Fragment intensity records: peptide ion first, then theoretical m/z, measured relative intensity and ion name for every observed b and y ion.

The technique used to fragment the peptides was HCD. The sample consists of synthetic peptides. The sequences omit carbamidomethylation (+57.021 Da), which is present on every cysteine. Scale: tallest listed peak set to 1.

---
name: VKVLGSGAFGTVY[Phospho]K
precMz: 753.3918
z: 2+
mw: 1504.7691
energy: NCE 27
x: [147.113,228.171,327.239,390.142,440.323,489.211,497.345,584.377,590.259,639.810,641.398,647.280,680.339,703.858,712.435,794.348,859.504,865.386,916.525,922.407,1009.439,1017.573,1066.460,1116.641,1179.545,1278.613,1359.671]
relInt: [0.07,0.62,0.44,0.32,0.21,0.12,0.07,0.08,0.08,0.05,0.04,0.21,0.02,0.39,0.08,0.17,0.08,0.09,0.03,0.24,0.27,0.07,1.00,0.09,0.82,0.76,0.04]
ion: ["y1","b2","b3","y2","b4","y3","b5","b6","y4","y12 2+","b7","y5","b13 2+","y13 2+","b8","y6","b9","y7","b10","y8","y9","b11","y10","b12","y11","y12","b13"]

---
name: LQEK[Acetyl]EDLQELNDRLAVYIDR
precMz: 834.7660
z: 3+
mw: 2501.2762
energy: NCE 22
x: [175.119,242.150,371.193,503.296,541.298,560.809,566.293,617.831,670.341,674.373,738.894,785.368,802.923,859.465,898.452,916.979,969.002,981.500,1026.510,1066.553,1131.074,1155.553,1164.589,1195.103]
relInt: [0.04,0.41,0.10,0.04,0.08,0.01,0.01,0.07,0.05,0.06,0.09,0.05,0.14,0.14,0.01,0.21,0.02,0.36,0.01,0.32,1.00,0.01,0.02,0.02]
ion: ["y1","b2","b3","y8 2+","b4","y9 2+","y4","y10 2+","b5","y11 2+","y12 2+","b6","y13 2+","y14 2+","b7","y15 2+","b16 2+","y16 2+","b8","y17 2+","y18 2+","b9","b19 2+","y19 2+"]

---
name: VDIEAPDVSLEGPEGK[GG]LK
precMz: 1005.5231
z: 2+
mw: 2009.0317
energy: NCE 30
x: [147.113,215.103,260.197,328.187,457.229,502.335,528.266,559.356,625.319,635.854,740.346,741.894,777.412,785.452,839.415,841.933,842.473,898.475,926.447,971.516,1084.600,1171.632,1270.700,1385.727,1482.780,1553.817,1682.859]
relInt: [0.04,0.11,0.04,0.17,0.22,0.04,0.21,0.15,0.02,0.01,0.03,0.40,0.22,0.19,0.06,0.02,0.64,0.03,0.02,0.31,0.20,0.50,0.13,0.08,1.00,0.12,0.04]
ion: ["y1","b2","y2","b3","b4","y3","b5","y4","b6","y11 2+","b7","y13 2+","y14 2+","y6","b8","y15 2+","y7","y16 2+","b9","y8","y9","y10","y11","y12","y13","y14","y15"]

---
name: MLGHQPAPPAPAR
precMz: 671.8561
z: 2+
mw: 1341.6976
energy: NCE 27
x: [175.119,343.209,439.212,511.299,521.283,549.794,567.271,606.336,608.352,664.324,679.389,735.361,776.441,904.500,1000.503,1098.580]
relInt: [0.03,0.04,0.17,0.02,0.07,0.09,0.46,0.03,0.19,0.02,0.03,0.11,1.00,0.18,0.03,0.04]
ion: ["y1","y3","b4","y5","y10 2+","y11 2+","b5","y12 2+","y6","b6","y7","b7","y8","y9","b10","y11"]

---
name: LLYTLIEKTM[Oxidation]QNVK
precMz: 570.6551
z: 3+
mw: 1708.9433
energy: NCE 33
x: [147.113,227.175,246.181,390.239,432.734,491.286,497.255,553.797,604.370,610.339,635.318,660.863,736.366,742.395,782.426,798.937,864.461,993.503,1106.587,1219.672]
relInt: [0.76,1.00,0.19,0.07,0.12,0.14,0.13,0.31,0.07,0.37,0.12,0.46,0.28,0.81,0.10,0.18,0.23,0.31,0.18,0.06]
ion: ["y1","b2","y2","b3","y7 2+","b4","y8 2+","y9 2+","b5","y10 2+","y5","y11 2+","y6","y12 2+","b13 2+","y13 2+","y7","y8","y9","y10"]

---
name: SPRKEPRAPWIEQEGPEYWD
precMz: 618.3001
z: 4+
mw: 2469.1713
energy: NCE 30
x: [134.045,185.092,320.124,341.193,402.556,426.246,440.251,461.764,469.288,483.187,483.265,510.291,525.951,568.965,587.973,598.331,603.331,620.323,659.873,663.338,709.283,717.692,724.394,766.304,779.719,788.423,852.944,881.455,994.503,1076.035]
relInt: [0.58,0.01,0.43,0.01,0.10,0.02,0.05,0.02,0.01,0.03,0.10,0.01,0.09,0.08,0.20,0.11,0.56,0.06,0.63,0.20,0.02,0.04,0.59,0.02,0.03,0.40,0.37,0.74,1.00,0.15]
ion: ["y1","b2","y2","b3","b10 3+","b7 2+","b11 3+","b8 2+","b4","y3","b12 3+","b9 2+","b13 3+","b14 3+","b15 3+","b5","b10 2+","b16 3+","b11 2+","b17 3+","y5","b18 3+","b12 2+","y6","b19 3+","b13 2+","b14 2+","b15 2+","b17 2+","b18 2+"]

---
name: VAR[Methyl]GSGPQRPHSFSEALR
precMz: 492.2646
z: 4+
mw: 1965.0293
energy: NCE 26
x: [175.119,288.161,288.203,359.240,361.695,386.548,405.211,415.558,443.234,462.262,464.581,475.585,485.283,493.592,510.789,536.606,542.305,560.285,575.315,579.318,599.315,600.318,622.834,622.994,664.347,696.368,712.873,722.383,809.415,839.924]
relInt: [0.08,0.03,0.03,0.19,0.03,0.30,0.06,0.55,0.02,0.07,0.16,0.05,0.02,0.24,0.03,0.06,0.09,0.07,0.97,1.00,0.03,0.07,0.30,0.12,0.03,0.12,0.07,0.21,0.13,0.07]
ion: ["y1","y5 2+","y2","y3","y6 2+","b11 3+","y7 2+","b12 3+","y11 3+","b9 2+","b13 3+","y12 3+","b5","b14 3+","b10 2+","b15 3+","b6","b16 3+","y5","b11 2+","y16 3+","y10 2+","b12 2+","y17 3+","y11 2+","b13 2+","y12 2+","y6","y7","b16 2+"]

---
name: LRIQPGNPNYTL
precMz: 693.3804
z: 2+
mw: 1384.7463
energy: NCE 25
x: [132.102,233.150,270.192,383.277,390.230,396.213,438.756,495.778,511.335,577.309,607.309,627.833,665.409,721.352,779.452,875.426,990.548,1003.484,1116.568,1153.611,1254.659]
relInt: [0.03,0.47,0.05,0.04,0.05,0.08,0.03,0.26,0.90,0.91,0.43,0.54,0.06,0.03,1.00,0.44,0.39,0.02,0.02,0.47,0.02]
ion: ["y1","y2","b2","b3","b7 2+","y3","b8 2+","b9 2+","b4","b10 2+","y5","b11 2+","b6","y6","b7","y8","b9","y9","y10","b10","b11"]

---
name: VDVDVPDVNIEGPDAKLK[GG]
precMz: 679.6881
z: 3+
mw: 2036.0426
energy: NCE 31
x: [215.103,261.156,314.171,374.240,393.229,421.740,429.198,486.261,502.335,528.266,573.372,625.319,649.359,688.399,740.346,755.399,785.452,804.933,839.415,842.473,862.447,969.494,971.516,1066.542,1084.600,1198.643,1297.711,1509.791]
relInt: [0.81,0.29,0.29,0.20,0.39,0.21,0.95,0.03,0.19,0.34,0.32,0.06,0.04,0.15,0.10,0.90,0.53,0.12,0.08,1.00,0.03,0.04,0.55,0.04,0.13,0.13,0.03,0.08]
ion: ["b2","y1","b3","y2","y6 2+","y7 2+","b4","y8 2+","y3","b5","y4","b6","y11 2+","y5","b7","y13 2+","y6","y14 2+","b8","y7","y15 2+","y17 2+","y8","b10","y9","y10","y11","y13"]

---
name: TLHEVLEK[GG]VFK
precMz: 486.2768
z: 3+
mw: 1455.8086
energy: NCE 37
x: [147.113,197.128,215.139,241.124,290.658,294.181,352.198,393.250,481.241,553.316,580.309,621.846,635.388,693.393,764.430,822.436,877.514,976.583,1105.625]
relInt: [0.61,0.02,0.13,0.01,0.01,0.83,0.60,0.36,1.00,0.07,0.76,0.05,0.30,0.17,0.24,0.13,0.06,0.03,0.02]
ion: ["y1","y3 2+","b2","b4 2+","b5 2+","y2","b3","y3","b4","y8 2+","b5","y9 2+","y4","b6","y5","b7","y6","y7","y8"]

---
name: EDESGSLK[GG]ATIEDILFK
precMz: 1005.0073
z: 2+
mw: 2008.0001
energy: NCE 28
x: [147.113,245.077,294.181,374.119,407.265,461.151,518.173,520.349,605.205,635.376,646.366,702.909,718.289,745.336,746.424,764.419,774.935,801.878,818.451,858.420,877.503,882.973,940.486,960.427,978.551,1031.464,1049.588,1132.512,1245.596,1291.726,1374.638,1404.810,1489.665,1491.842,1548.863,1602.749,1635.895,1715.833]
relInt: [0.10,0.06,0.33,0.08,0.28,0.04,0.04,0.17,0.10,0.14,0.05,0.08,0.12,0.09,0.09,0.28,0.15,0.04,0.22,0.02,0.18,0.15,0.04,0.35,0.55,0.15,1.00,0.06,0.07,0.51,0.04,0.16,0.06,0.09,0.09,0.06,0.02,0.04]
ion: ["y1","b2","y2","b3","y3","b4","b5","y4","b6","y5","y10 2+","y11 2+","b7","b13 2+","y12 2+","y6","y13 2+","b14 2+","y14 2+","b15 2+","y7","y15 2+","y16 2+","b8","y8","b9","y9","b10","b11","y10","b12","y11","b13","y12","y13","b14","y14","b15"]